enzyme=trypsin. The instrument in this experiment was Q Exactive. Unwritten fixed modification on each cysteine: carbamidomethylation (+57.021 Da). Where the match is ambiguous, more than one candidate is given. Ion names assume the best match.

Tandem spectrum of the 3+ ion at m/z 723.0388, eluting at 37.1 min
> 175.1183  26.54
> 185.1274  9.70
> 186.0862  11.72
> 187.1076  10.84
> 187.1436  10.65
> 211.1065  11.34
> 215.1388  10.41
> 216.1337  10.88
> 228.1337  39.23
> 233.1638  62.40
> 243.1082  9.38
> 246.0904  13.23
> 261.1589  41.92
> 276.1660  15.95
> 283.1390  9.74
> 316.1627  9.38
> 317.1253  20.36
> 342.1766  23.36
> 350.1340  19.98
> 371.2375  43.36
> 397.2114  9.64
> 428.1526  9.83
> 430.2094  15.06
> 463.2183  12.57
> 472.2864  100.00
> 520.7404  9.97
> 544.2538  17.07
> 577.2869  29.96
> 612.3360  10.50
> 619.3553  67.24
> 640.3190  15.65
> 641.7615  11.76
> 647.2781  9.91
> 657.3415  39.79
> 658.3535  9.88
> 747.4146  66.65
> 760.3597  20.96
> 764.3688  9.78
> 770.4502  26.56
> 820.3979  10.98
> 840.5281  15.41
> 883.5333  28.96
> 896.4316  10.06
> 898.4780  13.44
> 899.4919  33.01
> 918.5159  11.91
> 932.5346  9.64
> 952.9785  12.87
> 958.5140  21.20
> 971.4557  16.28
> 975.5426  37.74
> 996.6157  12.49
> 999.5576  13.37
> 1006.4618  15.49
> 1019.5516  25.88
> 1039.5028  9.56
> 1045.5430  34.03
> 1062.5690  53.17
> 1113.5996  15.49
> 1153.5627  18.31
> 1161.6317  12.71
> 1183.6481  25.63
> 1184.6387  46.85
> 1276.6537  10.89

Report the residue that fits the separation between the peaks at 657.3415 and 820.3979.
The step is 163.0564; tyrosine (Y) has residue mass 163.0633 and matches it.

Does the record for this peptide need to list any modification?
Yes: carbamylation on K13.

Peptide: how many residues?
The peptide has 19 residues.

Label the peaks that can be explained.
175.1183 -> y1 +R; 276.1660 -> y2 +T; 472.2864 -> y4 +PV; 619.3553 -> y5 +F; 747.4146 -> y6 +Q; 918.5159 -> y7 +K(+43.01); 975.5426 -> y8 +G; 1062.5690 -> y9 +S; 1161.6317 -> y10 +V; 1276.6537 -> y11 +D; 228.1337 -> b2 +VQ; 342.1766 -> b3 +N; 544.2538 -> b5 +MA; 657.3415 -> b6 +L; 820.3979 -> b7 +Y; 1006.4618 -> b9 +AD; 958.5140 -> y8-NH3; 1045.5430 -> y9-NH3; 211.1065 -> b2-NH3; 640.3190 -> b6-NH3; 185.1274 -> int AL; 187.1076 -> int VS; 243.1082 -> int QN; 246.0904 -> int NM; 316.1627 -> int SGK(+43.01); 317.1253 -> int NMA; 350.1340 -> int YAD; 430.2094 -> int NMAL; 463.2183 -> int LYAD

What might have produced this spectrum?
VQNMALYADVSGK(+43.01)QFPVTR (fairly high, 90%)